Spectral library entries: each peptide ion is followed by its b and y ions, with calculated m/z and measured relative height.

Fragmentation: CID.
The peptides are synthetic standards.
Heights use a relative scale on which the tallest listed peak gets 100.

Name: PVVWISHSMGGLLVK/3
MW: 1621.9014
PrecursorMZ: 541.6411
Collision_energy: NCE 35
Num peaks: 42
180.136 1 y3++
197.128 9 b2
246.181 1 y2
265.189 1 y5++
293.700 1 y6++
296.197 5 b3
359.220 1 y7++
359.265 1 y3
402.736 1 y8++
410.229 5 b7++
453.745 3 b8++
471.265 3 y9++
472.349 2 y4
482.276 3 b4
514.781 6 y10++
519.266 5 b9++
529.371 6 y5
547.776 1 b10++
571.324 7 y11++
576.287 1 b11++
586.392 5 y6
595.360 1 b5
632.829 2 b12++
664.363 17 y12++
682.392 3 b6
689.371 3 b13++
713.897 100 y13++
717.433 4 y7
738.905 2 b14++
763.432 14 y14++
804.465 7 y8
819.451 1 b7
906.483 1 b8
941.524 1 y9
1028.556 2 y10
1037.524 1 b9
1094.545 1 b10
1141.640 1 y11
1151.567 1 b11
1264.651 1 b12
1327.719 1 y12
1377.735 1 b13

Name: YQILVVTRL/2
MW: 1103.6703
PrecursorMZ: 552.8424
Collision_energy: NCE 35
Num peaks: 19
244.663 1 y4++
288.203 7 y2
292.129 50 b2
294.197 1 y5++
389.251 13 y3
405.213 27 b3
407.281 1 y7++
471.311 1 y8++
487.295 100 b8++
488.319 34 y4
518.297 16 b4
587.388 34 y5
617.366 17 b5
700.472 47 y6
716.434 8 b6
813.556 58 y7
817.482 4 b7
941.614 1 y8
973.583 2 b8

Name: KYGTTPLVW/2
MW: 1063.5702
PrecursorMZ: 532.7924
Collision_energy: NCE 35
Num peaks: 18
205.097 35 y1
276.145 1 b5++
292.166 1 b2
304.166 9 y2
349.187 1 b3
381.213 1 b7++
417.250 3 y3
430.747 7 b8++
450.235 4 b4
514.302 15 y4
551.282 9 b5
615.350 3 y5
648.335 1 b6
716.398 1 y6
761.419 14 b7
773.419 1 y7
860.488 100 b8
936.483 1 y8

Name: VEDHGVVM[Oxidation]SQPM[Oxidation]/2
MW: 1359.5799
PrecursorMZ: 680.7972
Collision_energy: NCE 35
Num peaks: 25
229.118 1 b2
263.106 71 y2
344.145 1 b3
391.165 1 y3
442.203 1 b8++
478.197 3 y4
481.204 3 b4
509.228 1 y9++
538.226 1 b5
549.748 2 b10++
566.742 12 y10++
598.274 4 b11++
625.232 13 y5
631.263 2 y11++
637.294 10 b6
724.300 9 y6
736.362 17 b7
823.369 1 y7
880.390 3 y8
883.398 9 b8
970.430 4 b9
1017.449 2 y9
1098.488 100 b10
1132.476 3 y10
1195.541 1 b11

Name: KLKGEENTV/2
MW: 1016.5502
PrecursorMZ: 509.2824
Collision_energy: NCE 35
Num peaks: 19
214.155 2 b4++
219.134 30 y2
242.186 28 b2
333.177 4 y3
343.198 3 b6++
370.281 25 b3
400.219 6 b7++
427.303 19 b4
445.235 17 y8++
450.743 100 b8++
462.219 4 y4
556.345 30 b5
591.262 1 y5
648.284 14 y6
685.388 25 b6
776.378 23 y7
799.431 31 b7
889.463 30 y8
900.479 4 b8

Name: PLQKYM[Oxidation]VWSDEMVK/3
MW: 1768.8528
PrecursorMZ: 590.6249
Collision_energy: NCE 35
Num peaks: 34
211.144 10 b2
234.152 1 b4++
246.181 4 y2
311.149 1 y5++
339.203 8 b3
377.222 7 y3
389.202 6 b6++
438.736 13 b7++
447.705 4 y7++
467.298 3 b4
506.264 17 y4
531.776 14 b8++
570.757 2 y9++
575.292 4 b9++
621.291 5 y5
630.361 2 b5
632.805 13 b10++
652.289 2 y10++
697.326 7 b11++
708.323 37 y6
716.336 21 y11++
762.847 10 b12++
777.396 5 b6
780.365 100 y12++
812.381 8 b13++
836.907 52 y13++
876.465 9 b7
894.403 23 y7
993.471 8 y8
1062.544 1 b8
1140.506 1 y9
1149.576 1 b9
1303.570 3 y10
1431.665 1 y11

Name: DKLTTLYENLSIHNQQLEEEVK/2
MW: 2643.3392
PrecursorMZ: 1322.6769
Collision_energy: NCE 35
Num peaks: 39
375.224 1 y3
458.261 1 b4
504.266 9 y4
559.309 3 b5
633.309 12 y5
672.393 9 b6
696.374 1 b12++
727.368 1 y12++
746.393 12 y6
835.456 11 b7
874.452 7 y7
885.955 1 b15++
905.453 1 y15++
949.984 3 b16++
964.499 12 b8
1002.510 9 y8
1006.526 6 b17++
1043.526 7 y17++
1071.047 3 b18++
1078.542 11 b9
1094.050 6 y18++
1116.553 43 y9
1144.574 20 y19++
1191.626 44 b10
1200.090 41 b20++
1201.116 31 y20++
1253.612 100 y10
1278.658 11 b11
1366.696 24 y11
1391.742 18 b12
1453.728 61 y12
1528.801 27 b13
1566.812 19 y13
1642.844 10 b14
1680.855 28 y14
1770.902 9 b15
1809.898 18 y15
1898.961 8 b16
1972.961 21 y16